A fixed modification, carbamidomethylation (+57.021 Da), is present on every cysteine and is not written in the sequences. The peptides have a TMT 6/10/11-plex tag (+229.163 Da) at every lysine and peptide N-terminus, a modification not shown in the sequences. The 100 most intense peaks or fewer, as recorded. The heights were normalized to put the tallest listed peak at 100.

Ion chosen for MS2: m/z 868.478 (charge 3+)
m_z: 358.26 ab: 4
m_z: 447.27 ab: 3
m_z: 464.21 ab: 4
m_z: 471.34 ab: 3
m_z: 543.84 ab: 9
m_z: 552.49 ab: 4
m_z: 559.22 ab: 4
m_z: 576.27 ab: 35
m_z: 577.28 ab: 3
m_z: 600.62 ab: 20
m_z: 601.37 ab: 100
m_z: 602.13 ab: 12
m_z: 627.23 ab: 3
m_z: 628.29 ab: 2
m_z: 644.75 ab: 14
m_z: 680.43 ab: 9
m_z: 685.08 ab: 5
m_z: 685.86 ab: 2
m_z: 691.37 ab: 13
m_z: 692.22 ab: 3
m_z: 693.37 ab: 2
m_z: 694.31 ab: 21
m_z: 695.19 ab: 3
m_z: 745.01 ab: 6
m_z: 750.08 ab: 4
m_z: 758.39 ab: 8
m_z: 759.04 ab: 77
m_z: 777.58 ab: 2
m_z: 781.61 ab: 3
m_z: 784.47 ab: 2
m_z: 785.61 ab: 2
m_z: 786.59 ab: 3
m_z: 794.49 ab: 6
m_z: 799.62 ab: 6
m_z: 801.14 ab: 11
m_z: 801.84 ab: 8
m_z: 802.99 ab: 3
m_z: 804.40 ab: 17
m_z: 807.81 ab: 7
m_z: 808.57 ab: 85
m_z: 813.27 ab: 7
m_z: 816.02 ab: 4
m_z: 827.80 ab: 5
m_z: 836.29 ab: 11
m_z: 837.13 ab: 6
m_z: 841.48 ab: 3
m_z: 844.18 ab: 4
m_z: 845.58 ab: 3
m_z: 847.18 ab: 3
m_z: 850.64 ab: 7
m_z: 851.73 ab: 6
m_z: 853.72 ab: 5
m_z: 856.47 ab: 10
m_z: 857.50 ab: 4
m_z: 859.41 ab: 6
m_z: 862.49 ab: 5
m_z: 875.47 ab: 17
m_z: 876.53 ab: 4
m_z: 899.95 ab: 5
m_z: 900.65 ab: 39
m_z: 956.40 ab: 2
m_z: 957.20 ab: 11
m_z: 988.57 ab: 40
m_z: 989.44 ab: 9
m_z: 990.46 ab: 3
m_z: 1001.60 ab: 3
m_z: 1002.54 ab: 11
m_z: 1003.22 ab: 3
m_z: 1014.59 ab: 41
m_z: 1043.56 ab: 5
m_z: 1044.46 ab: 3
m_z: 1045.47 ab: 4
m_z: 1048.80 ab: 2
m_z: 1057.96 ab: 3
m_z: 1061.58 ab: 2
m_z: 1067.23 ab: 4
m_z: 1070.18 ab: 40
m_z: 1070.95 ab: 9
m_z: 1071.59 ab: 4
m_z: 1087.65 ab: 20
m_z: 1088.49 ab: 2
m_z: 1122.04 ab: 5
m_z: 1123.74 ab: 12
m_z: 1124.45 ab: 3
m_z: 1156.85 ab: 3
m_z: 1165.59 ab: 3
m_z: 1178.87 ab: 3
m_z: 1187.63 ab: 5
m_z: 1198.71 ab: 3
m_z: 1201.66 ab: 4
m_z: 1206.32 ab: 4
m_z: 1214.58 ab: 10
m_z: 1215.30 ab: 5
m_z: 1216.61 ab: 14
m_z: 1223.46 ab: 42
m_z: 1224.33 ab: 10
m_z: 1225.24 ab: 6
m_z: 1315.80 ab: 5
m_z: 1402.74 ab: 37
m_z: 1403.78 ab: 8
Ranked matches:
* QLEKEDSVEVLAIDNTSVR: very strong
Calculated mass: 2602.4220 Da
Intensity explained: 63%
Source protein: Methylmalonyl-CoA mutase, mitochondrial (Mmut, D3ZKG1)
Order not shown by the fragments: K4-E5, T16-S17
Peaks accounted for: 358.26: b1; 471.34: b2; 543.84: b5^2; 576.27: y5; 577.28: y5 M+1; 601.37: b6^2; 644.75: b7^2; 691.37: y6; 692.22: y6 M+1; 694.31: b8^2; 759.04: b9^2; 804.40: y7; 808.57: b10^2; 856.47: b11-NH3^2 or b11-H2O^2; 875.47: y8; 876.53: y8 M+1; 900.65: b12^2; 957.20: b13^2; 988.57: y9; 989.44: y9 M+1; 1002.54: y16^2; 1014.59: b14^2; 1067.23: y17^2; 1071.59: b15^2; 1087.65: y10; 1088.49: y10 M+1; 1123.74: y18^2; 1165.59: b17^2; 1201.66: b6; 1215.30: b18^2; 1216.61: y11; 1315.80: y12; 1402.74: y13; 1403.78: y13 M+1

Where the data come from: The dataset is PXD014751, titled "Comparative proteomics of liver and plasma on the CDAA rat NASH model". The sample was obtained from Rattus norvegicus. Experimental condition: strain: Han Wistar (RjHan:WI); time: 12 weeks on diet; diet: CDAA and CSAA animals mixed in one TMT plex. The sample was digested using trypsin. For these measurements the instrument was Orbitrap Fusion Lumos and fragmentation was done by CID. Fragments were measured at unit resolution, so match them within 0.5 m/z.